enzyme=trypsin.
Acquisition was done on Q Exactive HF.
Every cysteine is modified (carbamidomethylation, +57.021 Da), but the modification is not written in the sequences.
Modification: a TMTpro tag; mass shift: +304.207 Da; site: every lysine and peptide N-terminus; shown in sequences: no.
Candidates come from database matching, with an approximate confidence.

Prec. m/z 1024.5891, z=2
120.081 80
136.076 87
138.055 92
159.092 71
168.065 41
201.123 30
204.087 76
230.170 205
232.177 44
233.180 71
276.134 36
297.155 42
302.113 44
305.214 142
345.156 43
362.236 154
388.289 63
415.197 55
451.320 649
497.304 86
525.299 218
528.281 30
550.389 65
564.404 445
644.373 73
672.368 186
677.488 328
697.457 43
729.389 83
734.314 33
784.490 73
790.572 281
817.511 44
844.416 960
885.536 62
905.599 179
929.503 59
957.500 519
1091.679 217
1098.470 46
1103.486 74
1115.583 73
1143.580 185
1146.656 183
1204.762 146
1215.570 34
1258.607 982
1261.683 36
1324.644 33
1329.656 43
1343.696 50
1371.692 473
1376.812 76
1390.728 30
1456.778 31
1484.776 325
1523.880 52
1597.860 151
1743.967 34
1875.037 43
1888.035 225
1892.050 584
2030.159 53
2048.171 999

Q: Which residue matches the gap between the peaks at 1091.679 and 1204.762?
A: Peak-to-peak difference 113.083; matches leucine or isoleucine (L/I), residue mass 113.084.

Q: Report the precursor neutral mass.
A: The m/z less the proton mass (1.00728), all multiplied by 2, is 2047.164 Da.

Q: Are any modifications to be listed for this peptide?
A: No, there is none to report.

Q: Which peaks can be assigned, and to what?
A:
| m/z | ion |
|---|---|
| 120.08 | F immonium |
| 136.08 | Y immonium |
| 159.09 | W immonium |
| 302.11 | int WD |
| 305.21 | intact tag |
| 362.24 | b(1) |
| 415.20 | int DIW |
| 451.32 | y(1) |
| 497.30 | a(2) |
| 525.30 | b(2) |
| 528.28 | int IWDI |
| 564.40 | y(2) |
| 644.37 | a(3) |
| 672.37 | b(3) |
| 677.49 | y(3) |
| 729.39 | b(4) |
| 790.57 | y(4) |
| 844.42 | b(5) |
| 905.60 | y(5) |
| 929.50 | a(6) |
| 957.50 | b(6) |
| 1091.68 | y(6) |
| 1115.58 | a(7) |
| 1143.58 | b(7) |
| 1204.76 | y(7) |
| 1258.61 | b(8) |
| 1343.70 | a(9) |
| 1371.69 | b(9) |
| 1376.81 | y(9) |
| 1456.78 | a(10) |
| 1484.78 | b(10) |
| 1523.88 | y(10) |
| 1597.86 | b(11) |
| 2048.17 | precursor |

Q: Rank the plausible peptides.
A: GYFGDIWDIILK
Match probability: 0.99

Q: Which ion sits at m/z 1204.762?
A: Peak at m/z 1204.762, assigned y(7): the last 7 residues (IWDIILK), charge 1+.

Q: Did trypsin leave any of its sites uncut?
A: It has none.